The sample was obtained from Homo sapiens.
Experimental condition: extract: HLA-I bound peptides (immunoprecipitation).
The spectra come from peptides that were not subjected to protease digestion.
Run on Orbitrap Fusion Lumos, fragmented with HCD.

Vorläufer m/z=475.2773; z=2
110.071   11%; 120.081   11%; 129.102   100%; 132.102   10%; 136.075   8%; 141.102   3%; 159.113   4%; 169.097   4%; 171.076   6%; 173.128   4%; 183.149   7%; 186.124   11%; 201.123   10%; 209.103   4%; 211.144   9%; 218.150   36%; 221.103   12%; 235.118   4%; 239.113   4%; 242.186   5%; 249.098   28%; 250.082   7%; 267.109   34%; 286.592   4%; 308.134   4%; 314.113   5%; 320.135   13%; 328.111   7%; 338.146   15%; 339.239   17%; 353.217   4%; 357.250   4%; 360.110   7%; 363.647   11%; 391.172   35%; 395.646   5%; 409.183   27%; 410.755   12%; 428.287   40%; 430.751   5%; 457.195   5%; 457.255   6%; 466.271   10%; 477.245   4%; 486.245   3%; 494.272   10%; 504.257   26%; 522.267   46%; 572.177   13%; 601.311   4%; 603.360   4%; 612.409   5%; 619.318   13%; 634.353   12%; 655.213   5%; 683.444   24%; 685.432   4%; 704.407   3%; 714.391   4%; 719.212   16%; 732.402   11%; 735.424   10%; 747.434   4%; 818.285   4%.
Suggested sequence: EHAAIPLKA, probability 0.99
Mods: none
Chemical formula: C43H72N12O12
Theoretical neutral mass: 948.5393 Da
Precursor error: +0.8 ppm
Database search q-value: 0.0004
Species: Homo sapiens
Measured neutral mass: 948.540 Da
Stretches of unproven order: none
Marked peaks:
110.071   11% immonium H; 120.081   11% ?; 129.102   100% ?; 132.102   10% ?; 136.075   8% ?; 141.102   3% ?; 159.113   4% ?; 169.097   4% ?; 171.076   6% ?; 173.128   4% ?; 183.149   7% int. IP-CO; 186.124   11% ?; 201.123   10% y2-NH3; 209.103   4% int. HA; 211.144   9% int. IP; 218.150   36% y2; 221.103   12% ?; 235.118   4% ?; 239.113   4% a2; 242.186   5% int. LK; 249.098   28% b2-H2O; 250.082   7% ?; 267.109   34% b2; 286.592   4% ?; 308.134   4% ?; 314.113   5% ?; 320.135   13% b3-H2O; 328.111   7% ?; 338.146   15% b3; 339.239   17% int. PLK; 353.217   4% int. AAIP; 357.250   4% ?; 360.110   7% ?; 363.647   11% ?; 391.172   35% b4-H2O; 395.646   5% ?; 409.183   27% b4; 410.755   12% y8^2; 428.287   40% y4; 430.751   5% b8^2; 457.195   5% ?; 457.255   6% ?; 466.271   10% parent-H2O^2; 477.245   4% ?; 486.245   3% ?; 494.272   10% a5; 504.257   26% b5-H2O; 522.267   46% b5; 572.177   13% ?; 601.311   4% b6-H2O; 603.360   4% ?; 612.409   5% y6; 619.318   13% b6; 634.353   12% ?; 655.213   5% ?; 683.444   24% y7; 685.432   4% ?; 704.407   3% a7; 714.391   4% b7-H2O; 719.212   16% ?; 732.402   11% b7; 735.424   10% ?; 747.434   4% ?; 818.285   4% ?.